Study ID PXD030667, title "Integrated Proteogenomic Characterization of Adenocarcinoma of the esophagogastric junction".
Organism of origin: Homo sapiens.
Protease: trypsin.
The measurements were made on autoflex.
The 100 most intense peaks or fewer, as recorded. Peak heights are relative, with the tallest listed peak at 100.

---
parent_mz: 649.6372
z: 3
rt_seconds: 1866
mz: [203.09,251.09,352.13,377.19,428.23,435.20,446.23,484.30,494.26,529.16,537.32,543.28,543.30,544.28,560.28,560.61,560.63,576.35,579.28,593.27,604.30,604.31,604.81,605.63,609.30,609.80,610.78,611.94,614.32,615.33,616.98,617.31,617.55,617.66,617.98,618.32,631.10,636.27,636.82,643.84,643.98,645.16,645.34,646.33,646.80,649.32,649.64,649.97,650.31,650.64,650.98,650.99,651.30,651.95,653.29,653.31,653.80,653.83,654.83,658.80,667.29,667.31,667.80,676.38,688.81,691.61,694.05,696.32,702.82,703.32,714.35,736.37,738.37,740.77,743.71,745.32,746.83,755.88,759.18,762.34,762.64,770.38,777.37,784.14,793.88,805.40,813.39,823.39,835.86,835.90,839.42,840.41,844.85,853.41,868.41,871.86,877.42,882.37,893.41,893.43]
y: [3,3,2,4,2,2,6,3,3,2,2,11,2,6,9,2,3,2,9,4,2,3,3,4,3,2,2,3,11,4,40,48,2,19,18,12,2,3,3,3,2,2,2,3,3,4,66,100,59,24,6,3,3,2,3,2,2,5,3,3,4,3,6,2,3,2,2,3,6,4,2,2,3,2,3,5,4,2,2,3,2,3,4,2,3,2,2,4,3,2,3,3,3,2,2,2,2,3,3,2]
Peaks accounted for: 446.23 is y4 | 543.28 is y5 | 614.32 is y6 | 636.82 is y12 2+ | 755.88 is y14 2+ | 805.40 is y15 2+ | 611.94 is y17 3+ | 667.31 is b12 2+ | 702.82 is b13 2+ | 428.23 is y4-H2O | 676.38 is b7-H3PO4 | 653.83 is b13-H3PO4 2+ | 616.98 is parent-H3PO4 3+ | 643.98 is parent-NH3 3+ | 649.64 is parent 3+ | 544.28 is y5 isotope | 615.33 is y6 isotope | 617.31 is parent-H3PO4 3+ isotope | 649.97 is parent 3+ isotope | 650.31 is parent 3+ 2nd isotope | 650.64 is parent 3+ 3rd isotope | 703.32 is b13 2+ isotope
Likeliest peptide: LGS(+79.97)VTHVTSFSHAPPSSR
Conf.: very likely
Modified residues: phosphorylation on S3 | Formula: C81H128N25O29P | Matched intensity: 61% | Bond coverage: 7 of 17 | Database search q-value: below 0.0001 | Protein match: Smoothelin (SMTN, P53814) | Protein positions: 521-538 | Taxon: Homo sapiens